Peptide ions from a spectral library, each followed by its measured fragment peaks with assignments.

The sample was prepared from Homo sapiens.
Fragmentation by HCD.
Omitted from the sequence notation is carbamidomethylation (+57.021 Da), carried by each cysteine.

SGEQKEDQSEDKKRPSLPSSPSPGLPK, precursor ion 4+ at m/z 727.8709
129.102 (28) "y1-H2O"
130.086 (7) "y1-NH3"
145.061 (12) "b2"
147.113 (11) "y1"
155.081 (9) "PG internal"
157.097 (7) "PS-CO internal"
175.119 (8)
185.092 (8) "PS internal"
226.154 (16) "y2-H2O"
240.135 (10)
240.170 (6)
244.165 (100) "y2"
257.161 (7) "QK internal"
258.109 (6) "EQ internal"
272.124 (7) "PSS internal"
274.103 (16) "b3"
275.172 (9)
291.130 (9)
339.100 (13)
348.207 (15) "y7 2+"
357.250 (6) "y3"
402.162 (12) "b4"
452.254 (8) "PSPGL internal"
453.190 (6)
483.768 (9) "y10 2+"
511.322 (26) "y5"
598.359 (7) "y6"
639.328 (10)
648.327 (9) "b17 3+"
662.356 (11)
663.354 (31)
664.368 (21)
674.342 (9)
695.409 (33) "y7"
710.024 (10)
723.376 (9) "parent-H2O 4+"
723.627 (8) "parent-NH3 4+"
723.698 (6)
738.701 (6) "b20 3+"
759.381 (6)
771.385 (8)
772.405 (7)
774.325 (12) "b7"
774.455 (6) "y15 2+"
782.439 (13) "y8"
793.755 (11) "y22 3+"
800.058 (13) "b22 3+"
836.451 (8) "y23 3+"
851.430 (9)
869.473 (12) "y9"
870.491 (8)
873.470 (9)
889.122 (11) "b25 3+"
896.528 (7)
958.002 (7)
966.545 (8)
971.997 (13)
972.497 (18)
1085.060 (6)
1098.557 (9)
1107.562 (11)
1190.633 (6)
1199.613 (7)
1277.154 (11)
Estimated confidence: 99%

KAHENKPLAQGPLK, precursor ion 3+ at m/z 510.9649
110.072 (7) "imm(H)"
111.045 (8)
129.103 (100) "y1-H2O"
130.087 (30) "y1-NH3"
147.113 (43) "y1"
183.150 (31) "PL-CO internal"
192.078 (8)
200.140 (10) "b2"
209.105 (15) "AH internal"
211.145 (8) "PL internal"
226.119 (9)
249.099 (7) "HE-H2O internal"
267.111 (9) "HE internal"
269.389 (7)
319.189 (8) "b3-H2O"
330.953 (8)
337.668 (13)
338.145 (10) "AHE internal"
346.181 (7) "b6-NH3 2+"
346.931 (9)
348.928 (10)
354.694 (38) "b6 2+"
403.223 (10) "b7 2+"
412.257 (92) "y8 2+"
414.273 (41) "y4"
422.657 (8)
432.927 (9)
444.585 (62) "y12 3+"
450.944 (51)
454.977 (15)
455.963 (11)
459.762 (27) "b8 2+"
465.964 (8)
466.246 (12) "b4"
468.263 (10)
468.428 (8)
479.975 (14)
495.276 (9) "b9 2+"
495.789 (11)
505.291 (39) "parent-NH3 3+"
505.624 (87)
507.977 (9)
509.252 (8) "HENK internal"
521.987 (10)
525.304 (12) "y5-NH3"
542.335 (13) "y5"
563.263 (14) "b5-NH3"
579.307 (27) "b11-NH3 2+"
580.290 (10) "b5"
587.824 (40) "b11 2+"
598.355 (10)
613.370 (75) "y6"
657.866 (10) "y12-NH3 2+"
666.376 (56) "y12 2+"
691.367 (10)
692.890 (16) "b13 2+"
693.390 (35) "y13-NH3 2+"
701.897 (43) "y13 2+"
708.381 (40) "b6"
709.397 (12)
726.452 (51) "y7"
823.505 (91) "y8"
1065.628 (10)
1067.658 (9)
Estimated confidence: 99%

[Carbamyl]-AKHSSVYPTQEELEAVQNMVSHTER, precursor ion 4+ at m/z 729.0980
201.123 (37)
229.118 (31)
243.134 (14) "EL internal"
286.139 (36)
309.155 (14)
327.166 (18) "b6 2+"
405.209 (21) "y3"
456.206 (18) "PTQE internal"
535.321 (19)
542.263 (40) "y4"
542.745 (19) "y9-NH3 2+"
543.253 (21)
551.259 (14) "y9 2+"
554.264 (15) "b5"
585.250 (16) "PTQEE internal"
600.791 (19) "y10 2+"
610.333 (14)
618.297 (15)
628.296 (15)
629.299 (99) "y5"
635.326 (44) "b6-H2O"
636.313 (52) "b11 2+"
653.334 (49) "b6"
662.325 (14)
691.814 (19) "b12-H2O 2+"
694.325 (19)
698.399 (20)
700.329 (31)
700.830 (36) "b12 2+"
701.331 (36) "b12 2+ iso1"
702.345 (14)
707.000 (14)
707.335 (34)
710.856 (38)
713.339 (25)
755.375 (14)
757.375 (31) "b13 2+"
769.353 (26)
773.393 (39)
788.402 (14) "a7"
799.378 (22) "b7-NH3"
811.476 (21)
816.396 (100) "b7"
821.893 (28) "b14 2+"
859.404 (33) "y7"
886.413 (29) "y15 2+"
940.517 (24)
941.479 (18)
941.932 (23) "y16-NH3 2+"
950.453 (21) "y16 2+"
973.449 (67) "y8"
997.473 (15) "b9-NH3"
998.411 (21)
1001.468 (16)
1005.966 (15)
1041.555 (41)
1049.495 (21) "y18 2+"
1084.491 (21) "y9-NH3"
1101.510 (71) "y9"
1186.594 (14)
1200.584 (21) "y10"
1229.622 (57)
1271.611 (25) "b11"
1400.661 (19) "b12"
Estimated confidence: 99%

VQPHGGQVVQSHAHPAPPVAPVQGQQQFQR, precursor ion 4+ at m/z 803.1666
129.102 (10)
169.097 (7) "PA internal"
169.133 (34) "PV-CO internal"
175.119 (22) "y1"
197.128 (17) "PV internal"
211.107 (10) "b2-NH3"
214.118 (7)
228.134 (24) "b2"
235.118 (15) "PH internal"
266.186 (8)
268.165 (8) "PVA internal"
294.180 (14) "PPV internal"
303.176 (10) "y2"
314.145 (7) "QGQ internal"
325.186 (19) "b3"
365.218 (45) "APPV internal"
450.244 (17) "y3"
456.244 (7)
501.248 (13)
544.277 (27) "b16 3+"
576.627 (9) "b17 3+"
578.302 (13) "y4"
590.320 (8)
599.799 (11) "y10-NH3 2+"
608.314 (33) "y10 2+"
618.302 (8)
618.804 (10)
643.830 (12) "y11 2+"
688.348 (9)
702.349 (29)
702.849 (30)
706.360 (20) "y5"
717.868 (7)
731.867 (23) "b14 2+"
738.393 (18)
739.395 (100)
760.425 (21)
781.893 (8)
786.408 (16)
790.419 (15) "y14 2+"
794.363 (7)
794.860 (8)
815.912 (55) "b16 2+"
834.418 (15) "y6"
834.934 (7)
835.433 (8) "b25 3+"
848.934 (15)
884.454 (21)
891.441 (74) "y7"
948.495 (8)
962.497 (12) "b19 2+"
963.001 (18) "b19 2+ iso1"
998.017 (25) "b20 2+"
998.518 (41) "b20 2+ iso1"
1002.472 (17) "y8-NH3"
1019.499 (55) "y8"
1118.565 (20) "y9"
1215.620 (32) "y10"
1235.593 (9)
1286.647 (7) "y11"
1325.658 (8) "b13"
1403.693 (12)
1462.713 (10) "b14"
1630.797 (10)
Estimated confidence: 99%

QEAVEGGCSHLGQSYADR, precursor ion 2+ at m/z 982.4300
138.056 (10)
147.113 (5)
151.446 (4)
154.873 (5)
163.456 (5)
171.077 (6)
175.119 (53) "y1"
195.341 (6)
204.087 (13)
224.539 (6)
241.082 (14) "b2-NH3"
258.108 (31) "b2"
262.081 (8)
288.204 (9)
290.148 (9) "y2"
311.135 (11) "b3-H2O"
329.146 (39) "b3"
383.195 (12)
410.147 (7)
410.201 (7) "b4-H2O"
411.190 (8) "b4-NH3"
428.213 (10) "b4"
453.371 (7)
524.244 (10) "y4"
611.283 (33) "y5"
728.374 (9)
739.344 (8) "y6"
796.361 (86) "y7"
853.905 (12)
881.448 (11)
909.439 (51) "y8"
917.464 (40)
918.479 (82)
973.436 (43) "parent-H2O 2+"
973.928 (62) "parent-NH3 2+"
991.497 (10)
1045.568 (100)
1046.533 (44)
1151.478 (10) "b11-NH3"
1376.080 (10)
1407.618 (64) "y13"
1440.668 (10)
1519.665 (12)
1536.638 (47) "y14"
1635.714 (12) "y15"
Estimated confidence: 99%